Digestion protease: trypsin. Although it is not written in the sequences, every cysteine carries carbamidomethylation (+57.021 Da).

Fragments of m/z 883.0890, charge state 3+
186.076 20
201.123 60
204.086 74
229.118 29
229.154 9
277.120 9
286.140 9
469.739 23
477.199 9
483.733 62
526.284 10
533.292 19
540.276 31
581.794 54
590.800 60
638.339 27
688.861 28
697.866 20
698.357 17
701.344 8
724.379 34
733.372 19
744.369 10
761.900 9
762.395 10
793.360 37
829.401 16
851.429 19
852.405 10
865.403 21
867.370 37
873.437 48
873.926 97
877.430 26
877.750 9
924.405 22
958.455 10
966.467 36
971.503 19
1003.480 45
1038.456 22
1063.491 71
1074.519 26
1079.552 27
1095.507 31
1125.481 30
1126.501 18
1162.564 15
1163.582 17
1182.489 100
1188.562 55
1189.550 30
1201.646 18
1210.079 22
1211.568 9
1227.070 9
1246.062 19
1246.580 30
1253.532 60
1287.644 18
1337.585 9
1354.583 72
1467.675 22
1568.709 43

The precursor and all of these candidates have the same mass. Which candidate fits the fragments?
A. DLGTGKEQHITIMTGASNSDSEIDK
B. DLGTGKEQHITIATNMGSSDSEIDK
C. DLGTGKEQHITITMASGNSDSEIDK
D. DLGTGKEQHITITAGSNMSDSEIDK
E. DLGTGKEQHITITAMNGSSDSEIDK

The answer is D. The b and y ion matches total 14 for A, 16 for B, 16 for C, 22 for D and 18 for E.

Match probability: 0.99
Fragment annotation: 1182.489 (y11), 1354.583 (y13), 1063.491 (b21-H2O^2+), 483.733 (b9^2+), 590.800 (b11^2+), 201.123 (a2), 1253.532 (y12), 581.794 (b11-H2O^2+), 1568.709 (y15), 793.360 (y7), 966.467 (b9), 724.379 (b14-H2O^2+), 540.276 (b10^2+), 1125.481 (y10), 229.118 (b2), 688.861 (b13-H2O^2+), 1079.552 (b10), 638.339 (b12-H2O^2+), 877.430 (prec-NH3^3+), 924.405 (y8), 1038.456 (y9), 1467.675 (y14), 1210.079 (y23^2+), 697.866 (b13^2+), 733.372 (b14^2+), 1163.582 (b11-NH3), 829.401 (b8), 1162.564 (b11-H2O), 762.395 (b15^2+ isotope), 286.140 (b3), 761.900 (b15^2+), 701.344 (b7)